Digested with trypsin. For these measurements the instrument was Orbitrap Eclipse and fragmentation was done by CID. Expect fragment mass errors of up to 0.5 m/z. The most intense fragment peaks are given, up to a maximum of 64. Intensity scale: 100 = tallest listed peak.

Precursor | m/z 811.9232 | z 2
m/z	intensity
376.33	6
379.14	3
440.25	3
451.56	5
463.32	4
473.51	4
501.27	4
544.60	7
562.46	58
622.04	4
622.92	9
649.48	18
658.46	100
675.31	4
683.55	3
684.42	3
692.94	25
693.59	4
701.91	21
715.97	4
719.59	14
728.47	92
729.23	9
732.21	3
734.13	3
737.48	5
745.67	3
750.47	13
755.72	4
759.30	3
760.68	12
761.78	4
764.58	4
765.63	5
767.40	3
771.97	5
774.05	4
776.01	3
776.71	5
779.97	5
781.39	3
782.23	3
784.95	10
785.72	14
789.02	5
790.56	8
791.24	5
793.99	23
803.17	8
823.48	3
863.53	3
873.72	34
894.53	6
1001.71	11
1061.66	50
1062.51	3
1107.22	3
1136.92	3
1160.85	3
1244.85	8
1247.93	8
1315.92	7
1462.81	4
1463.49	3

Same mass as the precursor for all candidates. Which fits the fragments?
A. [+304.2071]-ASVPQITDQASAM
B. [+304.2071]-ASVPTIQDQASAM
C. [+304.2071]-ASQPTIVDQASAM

[+304.2071]-ASVPTIQDQASAM, candidate B. Compare the matched b and y ions: 11 for A, 15 for B and 10 for C.

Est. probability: 0.99
Annotation: y7 (750.47), y8 (863.53), y10 (1061.66), y11 (1160.85), b1 (376.33), b2 (463.32), b3 (562.46), b5 (760.68), b6 (873.72), b7 (1001.71), b9 (1244.85), b10 (1315.92), b3-18 (544.60), precursor-18^2 (803.17), b5 M+1 (761.78), y10 M+1 (1062.51)